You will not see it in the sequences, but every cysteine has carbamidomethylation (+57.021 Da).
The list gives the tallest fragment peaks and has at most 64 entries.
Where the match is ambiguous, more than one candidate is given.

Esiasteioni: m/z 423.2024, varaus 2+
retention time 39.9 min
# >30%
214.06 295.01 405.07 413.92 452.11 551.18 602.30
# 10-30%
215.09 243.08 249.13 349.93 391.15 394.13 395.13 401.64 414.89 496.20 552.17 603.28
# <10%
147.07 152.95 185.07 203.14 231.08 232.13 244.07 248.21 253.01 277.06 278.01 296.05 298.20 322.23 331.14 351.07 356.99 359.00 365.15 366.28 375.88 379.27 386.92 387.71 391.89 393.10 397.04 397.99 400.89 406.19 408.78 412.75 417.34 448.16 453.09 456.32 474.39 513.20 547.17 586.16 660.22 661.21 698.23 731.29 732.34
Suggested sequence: FM[Oxidation]VGYGR
Probability correct: 0.99
Could also be: nothing close
Mods: oxidation on M2
Molecular formula: C38H56N10O10S
Calculated mass: 844.3902 Da
Error: +0.1 ppm
Intensity explained: 48%
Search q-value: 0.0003
Source protein: Uncharacterized protein YfdY (yfdY, P76521)
Taxon: Escherichia coli
Residues the ladder does not order: G6-R7
Annotated peaks: y2-H2O = 214.06; y2 = 232.13; b2-H2O = 277.06; b2 = 295.01; b3 = 394.13; y3 = 395.13; precursor-H2O 2+ = 413.92; y4 = 452.11; y4 iso1 = 453.09; y5 = 551.18; y5 iso1 = 552.17; a5 = 586.16; y6 = 698.23

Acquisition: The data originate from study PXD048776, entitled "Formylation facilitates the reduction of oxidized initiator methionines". Material from Escherichia coli was analysed. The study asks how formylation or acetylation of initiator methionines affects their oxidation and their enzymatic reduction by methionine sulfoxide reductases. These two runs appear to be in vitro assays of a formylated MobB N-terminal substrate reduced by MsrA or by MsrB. Experimental condition: method: C18 nanoLC, Orbitrap Fusion Lumos, positive mode, DDA CID. Enzyme used for proteolysis: trypsin. Peptides were fragmented with CID. Fragments were measured at unit resolution, so match them within 0.5 m/z.